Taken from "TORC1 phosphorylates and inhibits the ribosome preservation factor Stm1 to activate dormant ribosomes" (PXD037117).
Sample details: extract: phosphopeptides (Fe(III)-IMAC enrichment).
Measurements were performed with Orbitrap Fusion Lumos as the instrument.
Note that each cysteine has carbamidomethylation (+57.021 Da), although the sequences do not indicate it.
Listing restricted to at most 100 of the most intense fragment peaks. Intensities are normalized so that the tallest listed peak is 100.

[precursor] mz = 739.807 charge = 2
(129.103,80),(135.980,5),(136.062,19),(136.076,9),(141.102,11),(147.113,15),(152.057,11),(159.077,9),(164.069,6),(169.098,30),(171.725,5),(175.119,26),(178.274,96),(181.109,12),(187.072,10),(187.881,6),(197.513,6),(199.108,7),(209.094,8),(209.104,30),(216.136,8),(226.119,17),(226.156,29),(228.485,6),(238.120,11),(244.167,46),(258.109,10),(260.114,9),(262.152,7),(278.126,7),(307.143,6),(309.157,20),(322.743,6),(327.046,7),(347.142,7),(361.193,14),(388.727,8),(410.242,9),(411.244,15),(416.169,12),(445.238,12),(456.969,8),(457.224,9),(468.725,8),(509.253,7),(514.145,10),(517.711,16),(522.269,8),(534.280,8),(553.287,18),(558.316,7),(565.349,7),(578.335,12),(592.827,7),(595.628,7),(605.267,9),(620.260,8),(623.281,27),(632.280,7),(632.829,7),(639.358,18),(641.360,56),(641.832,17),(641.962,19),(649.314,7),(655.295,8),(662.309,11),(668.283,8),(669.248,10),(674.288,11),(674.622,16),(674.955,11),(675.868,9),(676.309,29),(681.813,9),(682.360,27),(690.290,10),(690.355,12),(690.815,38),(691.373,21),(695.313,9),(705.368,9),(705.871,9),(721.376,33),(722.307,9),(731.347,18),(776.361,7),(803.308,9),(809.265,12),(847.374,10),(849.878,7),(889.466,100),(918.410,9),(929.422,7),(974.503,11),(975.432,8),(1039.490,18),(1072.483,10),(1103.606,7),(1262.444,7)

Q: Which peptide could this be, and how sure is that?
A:
#1 APAS[+79.9663]PGAGNPPGT[+79.9663]PK [99%]

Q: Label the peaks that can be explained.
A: 129.10 -> y1-H2O; 141.10 -> a2; 147.11 -> y1; 169.10 -> b2; 226.16 -> y2-H2O; 244.17 -> y2; 309.16 -> b4-H3PO4; 578.34 -> y6-H3PO4; 676.31 -> y6; 690.82 -> precursor-H3PO4++; 803.31 -> b9; 847.37 -> y8; 918.41 -> y9; 974.50 -> y11-H3PO4; 975.43 -> y10; 1072.48 -> y11